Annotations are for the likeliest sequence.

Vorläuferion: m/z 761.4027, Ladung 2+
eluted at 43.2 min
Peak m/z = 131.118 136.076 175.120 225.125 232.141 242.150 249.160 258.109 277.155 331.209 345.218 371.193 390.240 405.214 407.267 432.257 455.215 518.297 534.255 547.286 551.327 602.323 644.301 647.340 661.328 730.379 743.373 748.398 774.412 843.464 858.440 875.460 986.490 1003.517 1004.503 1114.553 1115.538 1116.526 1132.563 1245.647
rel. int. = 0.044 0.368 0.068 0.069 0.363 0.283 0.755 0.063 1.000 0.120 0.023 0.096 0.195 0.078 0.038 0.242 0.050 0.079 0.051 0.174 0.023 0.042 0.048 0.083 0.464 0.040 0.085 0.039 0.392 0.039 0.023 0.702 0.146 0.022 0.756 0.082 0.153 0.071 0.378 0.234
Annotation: 175.120: y1 +R, 232.141: y2 +G, 331.209: y3 +V, 432.257: y4 +T, 547.286: y5 +D, 661.328: y6 +N, 774.412: y7 +L, 875.460: y8 +T, 1004.503: y9 +Q[+0.9840], 1132.563: y10 +Q, 1245.647: y11 +L, 277.155: b2 +LY, 390.240: b3 +L, 518.297: b4 +Q, 647.340: b5 +Q[+0.9840], 644.301: y6-NH3, 858.440: y8-NH3, 986.490: y9-H2O, 1114.553: y10-H2O, 1115.538: y10-NH3, 730.379: b6-H2O, 843.464: b7-H2O, 249.160: a2, 242.150: internal LQ, 258.109: internal QQ[+0.9840], 371.193: internal LQQ[+0.9840], 405.214: internal YLQ, 534.255: internal YLQQ[+0.9840], 136.076: imm. Y
Assignment: LYLQQ[+0.9840]TLNDTVGR (99%)
Calculated mass: 1520.7835 Da; Precursor mass error: +4.8 ppm; Cleavages seen: 11 of 12; Source protein: Hypoxia-inducible factor 1-alpha inhibitor (HIF1AN, Q9NWT6); Precursor neutral mass: 1520.791 Da; Order taken from the database: L1-Y2

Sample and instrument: organism=Homo sapiens. Digestion of the proteins employed trypsin. Method used for fragmentation: HCD.